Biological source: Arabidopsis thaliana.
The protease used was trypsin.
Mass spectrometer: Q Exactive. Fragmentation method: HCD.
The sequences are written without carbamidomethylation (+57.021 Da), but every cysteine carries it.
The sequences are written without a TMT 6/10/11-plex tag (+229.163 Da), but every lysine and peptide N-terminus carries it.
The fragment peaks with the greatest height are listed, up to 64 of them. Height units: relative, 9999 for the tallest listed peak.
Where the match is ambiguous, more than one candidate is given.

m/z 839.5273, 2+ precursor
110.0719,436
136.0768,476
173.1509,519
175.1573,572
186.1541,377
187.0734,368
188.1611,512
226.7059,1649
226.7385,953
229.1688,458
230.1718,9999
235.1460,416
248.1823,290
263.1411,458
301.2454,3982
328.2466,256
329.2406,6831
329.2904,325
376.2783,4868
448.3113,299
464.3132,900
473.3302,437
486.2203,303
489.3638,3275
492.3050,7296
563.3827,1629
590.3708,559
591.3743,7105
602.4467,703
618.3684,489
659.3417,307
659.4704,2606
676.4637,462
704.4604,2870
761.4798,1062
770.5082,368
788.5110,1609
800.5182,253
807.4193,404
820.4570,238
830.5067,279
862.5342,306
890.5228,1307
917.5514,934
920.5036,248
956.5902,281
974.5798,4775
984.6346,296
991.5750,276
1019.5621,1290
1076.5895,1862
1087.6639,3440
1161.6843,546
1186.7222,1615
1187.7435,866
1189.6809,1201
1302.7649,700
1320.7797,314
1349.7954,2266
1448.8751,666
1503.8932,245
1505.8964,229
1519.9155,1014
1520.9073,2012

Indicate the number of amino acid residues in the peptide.
The peptide has 11 residues.

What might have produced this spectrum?
1. VYVIGEEGILK (prob. 99%)

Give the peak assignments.
230.1718 [cleaved tag] | 492.3050 [b2] | 591.3743 [b3] | 329.2406 [b1] | 376.2783 [y1] | 974.5798 [y7] | 301.2454 [a1] | 1087.6639 [y8] | 489.3638 [y2] | 704.4604 [b4] | 659.4704 [y4] | 1349.7954 [y10] | 1076.5895 [b8] | 563.3827 [a3] | 1186.7222 [y9] | 788.5110 [y5] | 890.5228 [b6] | 1019.5621 [b7] | 1189.6809 [b9] | 761.4798 [b5] | 917.5514 [y6] | 464.3132 [a2] | 1187.7435 [y9 M+1] | 602.4467 [y3] | 1302.7649 [b10] | 1161.6843 [a9] | 136.0768 [imm Y] | 676.4637 [a4] | 263.1411 [internal YV] | 235.1460 [internal YV-CO] | 187.0734 [internal GE] | 770.5082 [y5-H2O] | 862.5342 [a6] | 830.5067 [precursor-H2O++] | 991.5750 [a7]

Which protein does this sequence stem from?
Phosphoglycolate phosphatase 1B, chloroplastic (PGLP1B, P0DKC4), residues 166 to 176 (other genes whose proteins hold it: 2).

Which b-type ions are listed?
b1, b2, b3, b4, b5, b6, b7, b8, b9 and b10.